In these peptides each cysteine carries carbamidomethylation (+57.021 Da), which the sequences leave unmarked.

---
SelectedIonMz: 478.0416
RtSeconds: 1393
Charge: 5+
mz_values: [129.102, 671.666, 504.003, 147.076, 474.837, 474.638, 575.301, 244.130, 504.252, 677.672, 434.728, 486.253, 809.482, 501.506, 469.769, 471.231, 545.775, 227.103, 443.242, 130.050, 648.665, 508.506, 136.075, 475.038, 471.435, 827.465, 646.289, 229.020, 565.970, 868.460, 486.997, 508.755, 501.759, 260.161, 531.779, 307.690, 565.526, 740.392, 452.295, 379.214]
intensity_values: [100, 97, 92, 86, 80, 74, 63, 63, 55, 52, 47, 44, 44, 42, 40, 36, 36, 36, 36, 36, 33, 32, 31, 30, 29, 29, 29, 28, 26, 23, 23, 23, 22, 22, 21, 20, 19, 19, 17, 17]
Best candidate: KERITEQPLKEEEDEDRKN (low)
Measured neutral mass: 2385.172 Da
Fragment ions:
* 244.130 = y2-NH3
* 379.214 = b6++
* 434.728 = b7-NH3++
* 443.242 = b7++
* 474.638 = precursor-NH3^5
* 474.837 = precursor-NH3^5 isotope
* 475.038 = precursor-NH3^5 2nd isotope
* 646.289 = y10++
* 740.392 = b6-NH3
* 868.460 = b7-NH3

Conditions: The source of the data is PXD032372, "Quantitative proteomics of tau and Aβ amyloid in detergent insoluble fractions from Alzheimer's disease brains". The sample was taken from Homo sapiens. Sample conditions: material: frontal cortex; clinical group: Alzheimer's disease. Proteolysis was carried out with Lys-N. Run on Orbitrap Eclipse, fragmented with HCD.